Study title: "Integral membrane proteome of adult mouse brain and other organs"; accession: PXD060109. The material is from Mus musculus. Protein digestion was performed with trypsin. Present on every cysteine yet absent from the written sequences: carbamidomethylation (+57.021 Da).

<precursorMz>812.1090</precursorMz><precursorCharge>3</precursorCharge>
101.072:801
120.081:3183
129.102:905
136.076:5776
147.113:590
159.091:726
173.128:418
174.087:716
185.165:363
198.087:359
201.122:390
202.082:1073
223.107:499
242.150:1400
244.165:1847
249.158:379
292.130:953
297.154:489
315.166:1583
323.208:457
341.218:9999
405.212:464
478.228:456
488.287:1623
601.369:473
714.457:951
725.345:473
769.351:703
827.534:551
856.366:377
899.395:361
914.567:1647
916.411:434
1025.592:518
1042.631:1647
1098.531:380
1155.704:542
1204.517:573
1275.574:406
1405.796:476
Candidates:
* NSLYQYFLSYLQSLLLFPPK, probability 99%
Modifications: none
Calculated mass: 2433.2984 Da
Mass error: +2.8 ppm
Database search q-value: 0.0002
Protein: MICOS complex subunit Mic60 (Immt, Q8CAQ8)
Residues: 652-671
Species: Mus musculus
Neutral mass: 2433.305 Da
Peaks accounted for:
101.072:801 = immonium Q
120.081:3183 = immonium F
129.102:905 = y(1)-H2O
136.076:5776 = immonium Y
147.113:590 = y(1)
159.091:726 = ?
173.128:418 = int. SL-CO
174.087:716 = a(2)
185.165:363 = ?
198.087:359 = ?
201.122:390 = int. SL
202.082:1073 = b(2)
223.107:499 = ?
242.150:1400 = int. LQ
244.165:1847 = y(2)
249.158:379 = ?
292.130:953 = int. YQ
297.154:489 = b(3)-H2O
315.166:1583 = b(3)
323.208:457 = y(3)-H2O
341.218:9999 = y(3)
405.212:464 = int. LYQ
478.228:456 = b(4)
488.287:1623 = y(4)
601.369:473 = y(5)
714.457:951 = y(6)
725.345:473 = ?
769.351:703 = b(6)
827.534:551 = y(7)
856.366:377 = ?
899.395:361 = b(7)-NH3
914.567:1647 = y(8)
916.411:434 = b(7)
1025.592:518 = y(9)-NH3
1042.631:1647 = y(9)
1098.531:380 = b(9)-H2O
1155.704:542 = y(10)
1204.517:573 = ?
1275.574:406 = ?
1405.796:476 = y(12)